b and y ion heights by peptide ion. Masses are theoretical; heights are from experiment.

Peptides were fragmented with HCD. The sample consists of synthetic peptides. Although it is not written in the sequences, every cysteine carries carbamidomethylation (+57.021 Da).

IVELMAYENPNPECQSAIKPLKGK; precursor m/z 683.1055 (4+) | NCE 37
147.113 15 "y1"
204.134 36 "y2"
213.160 64 "b2"
332.229 24 "y3"
342.202 56 "b3"
445.313 6 "y4"
455.286 14 "b4"
485.938 8 "y13^3"
542.366 88 "y5"
586.327 8 "b5"
615.355 18 "y11^2"
657.364 10 "b6"
670.461 31 "y6"
679.877 10 "y12^2"
728.403 100 "y13^2"
783.545 11 "y7"
785.424 12 "y14^2"
820.427 4 "b7"
833.951 21 "y15^2"
854.582 10 "y8"
941.614 18 "y9"
1069.673 6 "y10"
1229.703 10 "y11"
1358.746 3 "y12"
1455.799 12 "y13"

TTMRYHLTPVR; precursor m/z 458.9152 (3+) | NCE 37
175.119 99 "y1"
186.124 10 "y3^2"
203.103 10 "b2"
236.648 4 "y4^2"
274.187 11 "y2"
361.719 6 "y6^2"
371.240 100 "y3"
395.687 17 "b6^2"
452.229 6 "b7^2"
472.288 92 "y4"
490.244 29 "b4"
502.753 4 "b8^2"
521.301 5 "y8^2"
551.279 3 "b9^2"
585.372 57 "y5"
586.821 41 "y9^2"
637.345 32 "y10^2"
653.308 15 "b5"
722.431 11 "y6"
790.366 43 "b6"
885.494 10 "y7"
903.451 2 "b7"

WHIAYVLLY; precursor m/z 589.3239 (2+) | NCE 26
182.081 36 "y1"
295.165 28 "y2"
324.146 2 "b2"
385.703 4 "b6^2"
408.249 2 "y3"
437.230 4 "b3"
442.245 14 "b7^2"
498.787 4 "b8^2"
508.267 2 "b4"
671.330 8 "b5"
770.398 46 "b6"
883.482 100 "b7"
996.567 28 "b8"

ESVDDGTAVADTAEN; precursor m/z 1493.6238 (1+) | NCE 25
620.252 45 "y6"
719.321 49 "y7"
775.310 65 "b8"
790.358 49 "y8"
874.379 100 "b9"
945.416 50 "b10"
948.427 36 "y10"
1161.491 38 "b12"
1178.481 29 "y12"
1232.528 28 "b13"
1361.570 33 "b14"

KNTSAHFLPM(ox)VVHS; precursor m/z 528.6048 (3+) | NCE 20
243.109 14 "y2"
320.164 23 "b6^2"
342.177 2 "y3"
343.171 30 "y6^2"
393.698 53 "b7^2"
399.713 4 "y7^2"
450.240 100 "b8^2"
473.247 4 "y8^2"
498.767 1 "b9^2"
502.262 5 "b5"
541.776 2 "y9^2"
572.284 3 "b10^2"
588.281 2 "y5"
620.811 3 "y11^2"
621.819 11 "b11^2"
639.321 14 "b6"
671.353 23 "b12^2"
685.334 82 "y6"
728.356 39 "y13^2"
739.882 4 "b13^2"
786.389 5 "b7"
798.418 13 "y7"
899.473 9 "b8"
945.486 6 "y8"

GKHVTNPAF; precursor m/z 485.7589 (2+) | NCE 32
166.086 43 "y1"
186.124 7 "b2"
319.174 10 "b6^2"
323.183 14 "b3"
334.176 41 "y3"
367.701 100 "b7^2"
403.219 50 "b8^2"
422.251 18 "b4"
523.299 10 "b5"
637.342 84 "b6"
785.394 3 "y7"
805.432 20 "b8"

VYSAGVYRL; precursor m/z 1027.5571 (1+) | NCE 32
288.203 17 "y2"
478.230 100 "b5"
577.298 50 "b6"
607.356 26 "y5"
765.425 25 "y7"
896.462 62 "b8"

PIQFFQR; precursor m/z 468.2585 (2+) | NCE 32
175.119 13 "y1"
211.144 21 "b2"
299.161 1 "y4^2"
303.178 4 "y2"
339.203 11 "b3"
450.246 15 "y3"
486.271 1 "b4"
597.314 44 "y4"
725.373 100 "y5"
838.457 36 "y6"